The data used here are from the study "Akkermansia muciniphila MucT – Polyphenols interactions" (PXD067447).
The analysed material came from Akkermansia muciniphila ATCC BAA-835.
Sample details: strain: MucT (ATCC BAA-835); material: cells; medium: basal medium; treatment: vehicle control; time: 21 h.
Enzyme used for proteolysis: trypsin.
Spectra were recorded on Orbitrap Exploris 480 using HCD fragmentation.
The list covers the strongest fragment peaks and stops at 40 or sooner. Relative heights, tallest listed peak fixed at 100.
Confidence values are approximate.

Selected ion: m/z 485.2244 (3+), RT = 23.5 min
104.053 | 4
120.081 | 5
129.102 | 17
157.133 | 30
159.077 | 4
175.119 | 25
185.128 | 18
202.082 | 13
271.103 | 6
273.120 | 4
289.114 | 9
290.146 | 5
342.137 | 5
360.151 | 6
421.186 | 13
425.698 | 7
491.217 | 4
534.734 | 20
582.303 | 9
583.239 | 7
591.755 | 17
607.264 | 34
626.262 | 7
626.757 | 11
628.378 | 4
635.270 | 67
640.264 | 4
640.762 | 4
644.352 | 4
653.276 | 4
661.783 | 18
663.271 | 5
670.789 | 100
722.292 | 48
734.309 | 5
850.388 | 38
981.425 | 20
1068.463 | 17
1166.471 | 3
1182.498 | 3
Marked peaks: 175.119: y1 | 290.146: y2 | 421.186: y3 | 607.264: y4 | 722.292: y5 | 850.388: y6 | 425.698: y6^2 | 981.425: y7 | 491.217: y7^2 | 1068.463: y8 | 534.734: y8^2 | 1182.498: y9 | 591.755: y9^2 | 635.270: y10^2 | 670.789: y11^2 | 185.128: b2 | 273.120: y2-17 | 583.239: y9-17^2 | 626.262: y10-18^2 | 626.757: y10-17^2 | 661.783: y11-18^2 | 157.133: a2 | 159.077: internal AS | 202.082: internal SN | 271.103: internal SNS-18 | 289.114: internal SNS | 360.151: internal ASNS | 104.053: immonium M
Top candidate: IASNSMKDWMDR
P(correct): 0.99
PTMs: none | Elemental formula: C60H96N18O20S2 | Precursor error: +1.6 ppm | Bond coverage: 11 of 11 | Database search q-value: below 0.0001 | Protein match: Uncharacterized protein (Amuc_1910, B2UNK8) | Residues whose order the peaks leave open: none